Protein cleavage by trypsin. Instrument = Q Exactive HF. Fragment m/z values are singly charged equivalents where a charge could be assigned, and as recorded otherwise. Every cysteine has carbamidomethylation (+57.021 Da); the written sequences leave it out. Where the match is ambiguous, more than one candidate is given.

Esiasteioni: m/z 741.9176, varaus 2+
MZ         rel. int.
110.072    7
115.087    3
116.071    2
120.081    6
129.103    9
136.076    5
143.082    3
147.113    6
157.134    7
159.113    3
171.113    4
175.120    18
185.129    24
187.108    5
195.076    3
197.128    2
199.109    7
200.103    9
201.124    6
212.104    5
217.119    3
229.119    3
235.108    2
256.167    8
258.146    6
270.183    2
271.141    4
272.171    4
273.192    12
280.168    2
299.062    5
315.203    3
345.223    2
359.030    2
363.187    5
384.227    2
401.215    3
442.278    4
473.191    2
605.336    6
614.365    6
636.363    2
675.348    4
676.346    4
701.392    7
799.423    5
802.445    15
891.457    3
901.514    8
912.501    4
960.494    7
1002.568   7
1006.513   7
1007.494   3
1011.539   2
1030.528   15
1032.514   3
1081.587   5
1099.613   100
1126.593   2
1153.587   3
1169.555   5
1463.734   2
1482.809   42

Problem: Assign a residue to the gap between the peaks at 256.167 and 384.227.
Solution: The observed gap, 128.060, agrees with the residue mass of glutamine (Q), 128.059.

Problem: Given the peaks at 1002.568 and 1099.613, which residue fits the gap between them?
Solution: Observed 97.045, residue mass 97.053, matched to proline (P).

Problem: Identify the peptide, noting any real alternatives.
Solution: LAAQPTVTSPIASAR
Chance of being right: 99%

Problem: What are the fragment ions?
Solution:
175.120 → y1
614.365 → y6
701.392 → y7
802.445 → y8
901.514 → y9
1002.568 → y10
1099.613 → y11
185.129 → b2
256.167 → b3
384.227 → b4
605.336 → y12-H2O(2+)
157.134 → a2
115.087 → internal AA-CO
143.082 → internal AA
171.113 → internal PT-CO
199.109 → internal PT
200.103 → internal AQ
201.124 → internal TV
271.141 → internal AAQ

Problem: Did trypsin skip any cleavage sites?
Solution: None were missed.

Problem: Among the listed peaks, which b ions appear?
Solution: b2, b3 and b4.

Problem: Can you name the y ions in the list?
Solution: y1, y6, y7, y8, y9, y10 and y11.

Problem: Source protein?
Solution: General stress protein 69 (yhdN7, A0ABY3Z3K4), residues 272 to 286.